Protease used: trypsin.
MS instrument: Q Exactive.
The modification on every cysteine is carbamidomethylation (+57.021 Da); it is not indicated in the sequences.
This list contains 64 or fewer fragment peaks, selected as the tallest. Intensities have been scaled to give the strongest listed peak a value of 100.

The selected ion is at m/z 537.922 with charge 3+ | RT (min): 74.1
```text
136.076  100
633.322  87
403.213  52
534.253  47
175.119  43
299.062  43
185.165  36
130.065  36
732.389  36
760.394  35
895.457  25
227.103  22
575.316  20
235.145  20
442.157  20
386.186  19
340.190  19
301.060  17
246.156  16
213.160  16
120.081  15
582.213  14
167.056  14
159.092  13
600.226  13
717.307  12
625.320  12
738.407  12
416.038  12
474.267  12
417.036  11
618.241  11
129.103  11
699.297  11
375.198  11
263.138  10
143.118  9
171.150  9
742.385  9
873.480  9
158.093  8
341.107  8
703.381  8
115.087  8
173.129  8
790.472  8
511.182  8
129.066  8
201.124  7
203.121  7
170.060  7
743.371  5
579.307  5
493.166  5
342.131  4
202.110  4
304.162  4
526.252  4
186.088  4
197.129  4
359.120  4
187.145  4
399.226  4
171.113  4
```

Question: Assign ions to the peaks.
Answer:
175.119: y1 +R
403.213: y3 +PM
202.110: y3^2
534.253: y4 +M
633.322: y5 +V
732.389: y6 +V
895.457: y7 +Y
359.120: b4
618.241: b7 +TSA
717.307: b8 +V
158.093: y1-17
386.186: y3-17
341.107: b4-18
442.157: b5-18
600.226: b7-18
699.297: b8-18
143.118: int(AV-28)
171.113: int(AV)
235.145: int(VY-28)
263.138: int(VY)
136.076: Imm-Y

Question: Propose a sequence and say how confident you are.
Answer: {"EGGDTSAVYVVMPMR": "almost certain"}
Probably mixed in: VLADPELIGQTVEAR/3 at m/z 537.63, with b2 213.160, y2 246.156, y3 375.198, b4 399.226, y4 474.267, y5 575.316, b6 625.320, b7 738.407, y7 760.394, y8 873.480